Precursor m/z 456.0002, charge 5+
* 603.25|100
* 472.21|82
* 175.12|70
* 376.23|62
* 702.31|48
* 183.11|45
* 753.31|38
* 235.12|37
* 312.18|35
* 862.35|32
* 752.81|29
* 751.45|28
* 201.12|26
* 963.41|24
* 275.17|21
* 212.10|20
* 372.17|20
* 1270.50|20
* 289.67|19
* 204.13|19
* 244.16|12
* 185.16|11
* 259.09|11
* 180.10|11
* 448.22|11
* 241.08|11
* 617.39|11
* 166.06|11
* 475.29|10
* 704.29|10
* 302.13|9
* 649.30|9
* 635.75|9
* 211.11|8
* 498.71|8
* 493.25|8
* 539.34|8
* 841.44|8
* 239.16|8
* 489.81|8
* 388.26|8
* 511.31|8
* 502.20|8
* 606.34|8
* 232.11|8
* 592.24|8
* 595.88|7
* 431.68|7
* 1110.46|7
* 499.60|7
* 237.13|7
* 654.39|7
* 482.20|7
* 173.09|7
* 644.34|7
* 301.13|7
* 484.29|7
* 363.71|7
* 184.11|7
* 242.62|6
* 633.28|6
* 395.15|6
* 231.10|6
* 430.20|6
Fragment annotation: 175.12 is y1, 235.12 is internal-HP, 301.13 is internal-YH, 302.13 is y4++, 312.18 is y2, 372.17 is internal-AYH, 395.15 is internal-PHC[+57.0215], 431.68 is y6++, 472.21 is y3, 482.20 is y7++, 502.20 is y11+++, 603.25 is y4, 635.75 is y9++, 702.31 is y5, 704.29 is y10++, 752.81 is y11++, 753.31 is y11++ iso1, 862.35 is y6, 963.41 is y7, 1110.46 is y8, 1270.50 is y9
ID: [+43.0058]-ATGKAYHPHC[+57.0215]FTC[+57.0215]VMC[+57.0215]HR, probability 98%
Mods: carbamylation on the N-terminus, carbamidomethylation on C10, carbamidomethylation on C13 and carbamidomethylation on C16
Molecular formula: C95H142N32O26S4
Precursor error: -0.4 ppm
Share of listed intensity explained: 53%
Protein: Lipoma-preferred partner (LPP, Q93052)
Position in protein: 490-507

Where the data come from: Sample origin: Homo sapiens. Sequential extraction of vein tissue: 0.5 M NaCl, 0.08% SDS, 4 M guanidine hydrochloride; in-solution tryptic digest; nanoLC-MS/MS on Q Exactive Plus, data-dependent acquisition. Experimental condition: material: saphenous vein tissue; clinical group: varicose vein; extract: 0.5 M NaCl extract. Digestion enzyme: trypsin. Precursor fragmentation: HCD.